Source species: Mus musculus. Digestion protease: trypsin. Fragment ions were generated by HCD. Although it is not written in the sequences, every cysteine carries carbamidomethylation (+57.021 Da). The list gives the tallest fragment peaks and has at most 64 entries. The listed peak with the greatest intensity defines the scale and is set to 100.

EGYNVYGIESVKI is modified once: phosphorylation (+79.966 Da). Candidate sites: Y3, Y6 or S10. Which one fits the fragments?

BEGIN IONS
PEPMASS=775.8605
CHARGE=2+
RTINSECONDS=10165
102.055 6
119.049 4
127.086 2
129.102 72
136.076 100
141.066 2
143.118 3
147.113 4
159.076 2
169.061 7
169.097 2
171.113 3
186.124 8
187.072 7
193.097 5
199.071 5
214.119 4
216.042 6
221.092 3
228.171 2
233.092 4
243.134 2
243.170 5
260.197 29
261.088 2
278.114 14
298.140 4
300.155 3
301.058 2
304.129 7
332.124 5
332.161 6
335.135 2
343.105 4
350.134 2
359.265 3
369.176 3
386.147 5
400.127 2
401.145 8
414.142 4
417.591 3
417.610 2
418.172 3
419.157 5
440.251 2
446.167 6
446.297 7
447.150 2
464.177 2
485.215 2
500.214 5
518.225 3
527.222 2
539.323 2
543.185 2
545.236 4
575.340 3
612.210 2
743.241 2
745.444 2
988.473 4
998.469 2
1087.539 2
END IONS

Judged by b3 at 350.134, y8 at 988.473 and y9 at 1087.539, the fit is to Y6 and not to Y3. The ions y4 at 446.297, y5 at 575.340 and y7 at 745.444 fit Y6 and not S10. The modified site is Y6, giving EGYNVY[Phospho]GIESVKI.

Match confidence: 99%
Labelled peaks:
260.197,y2
359.265,y3
446.297,y4
575.340,y5
745.444,y7
988.473,y8
1087.539,y9
187.072,b2
350.134,b3
464.177,b4
243.170,y2-NH3
169.061,b2-H2O
332.124,b3-H2O
446.167,b4-H2O
447.150,b4-NH3
545.236,b5-H2O
102.055,a1
159.076,a2
143.118,int GI-CO
171.113,int GI
186.124,int NV-CO
193.097,int GY-CO
214.119,int NV
221.092,int GY
228.171,int VK
243.134,int IE
278.114,int YN
300.155,int GIE
301.058,int Y[Phospho]G
335.135,int GYN
343.105,int VY[Phospho]
400.127,int VY[Phospho]G
414.142,int Y[Phospho]GI
543.185,int Y[Phospho]GIE
136.076,Imm-Y
216.042,Imm-Y(ph)